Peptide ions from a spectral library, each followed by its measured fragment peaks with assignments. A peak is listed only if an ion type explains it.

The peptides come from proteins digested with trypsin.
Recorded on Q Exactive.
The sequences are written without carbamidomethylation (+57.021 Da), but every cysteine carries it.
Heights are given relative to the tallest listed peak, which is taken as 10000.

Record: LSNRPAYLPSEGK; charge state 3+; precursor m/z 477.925
129.102 (2903) = y1-18
130.087 (538) = y1-17
136.076 (4592) = Imm-Y
147.113 (1975) = y1
173.128 (426) = a2
201.123 (737) = b2
204.135 (2966) = y2
259.134 (2957) = y5^2
315.166 (419) = b3
320.185 (360) = b6^2
333.180 (687) = y3
358.185 (605) = internal SNR
371.157 (445) = internal PSEG
401.714 (1613) = b7^2
420.210 (1512) = y4
499.259 (537) = y5-18
517.262 (10000) = y5
616.324 (2189) = y11^2
630.344 (576) = y6
639.356 (1727) = b6
659.841 (7417) = y12^2
802.423 (7632) = b7
915.500 (640) = b8
Certainty: 99%

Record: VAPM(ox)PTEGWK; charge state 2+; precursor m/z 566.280
84.045 (277) = Imm-E-18
84.081 (997) = Imm-K-17
102.055 (321) = Imm-E
129.103 (1846) = y1-18
130.087 (404) = y1-17
143.118 (2600) = a2
147.113 (1722) = y1
153.102 (1045) = b2-18
171.113 (1387) = b2
217.100 (361) = internal PM(ox)-28
245.096 (3933) = internal PM(ox)
390.214 (408) = y3
432.694 (359) = y7^2
449.227 (1174) = y8-64^2
472.225 (287) = y8-18^2
481.227 (10000) = y8^2
516.741 (507) = y9^2
717.357 (6338) = y6
864.391 (341) = y7
897.441 (405) = y8-64
961.443 (1505) = y8
Certainty: 99%

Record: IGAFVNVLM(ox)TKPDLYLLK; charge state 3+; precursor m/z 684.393
143.118 (729) = a2
147.113 (1594) = y1
171.113 (9326) = b2
186.124 (621) = internal VN-28
191.118 (1893) = internal AF-28
214.119 (2015) = internal VN
219.113 (1141) = internal AF
242.150 (5679) = b3
260.198 (1979) = y2
276.134 (2646) = internal GAF
313.188 (1179) = internal VNV
361.185 (1117) = internal FVN
361.224 (2236) = a4
373.282 (1382) = y3
375.204 (1488) = internal GAFV
389.217 (1324) = b4
602.324 (1191) = internal PDLYL
649.428 (1461) = y5
675.890 (2751) = y11^2
725.425 (1478) = y12^2
750.442 (1588) = y13-64^2
782.448 (7212) = y13^2
799.979 (1938) = y14-64^2
831.979 (5542) = y14^2
861.514 (6064) = y7
905.510 (3079) = y15^2
937.550 (1610) = y17-64^2
938.050 (2217) = y17-64^2 13C
969.546 (7700) = y17^2
970.045 (10000) = y17^2 13C
989.606 (1285) = y8
1090.654 (3315) = y9
1237.684 (2438) = y10
1350.774 (1873) = y11
Certainty: 99%

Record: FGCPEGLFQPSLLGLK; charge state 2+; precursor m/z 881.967
129.103 (973) = y1-18
133.043 (5836) = Imm-C(cam)
284.124 (1683) = internal PEG
317.218 (1897) = y3
337.134 (1878) = a3
365.128 (7101) = b3
397.209 (1763) = internal PEGL
430.303 (1031) = y4
699.905 (4899) = y13^2
727.474 (10000) = y7
855.532 (2451) = y8
1002.609 (5194) = y9
1172.708 (4411) = y11
1301.739 (1694) = y12
1398.799 (9411) = y13
Certainty: 99%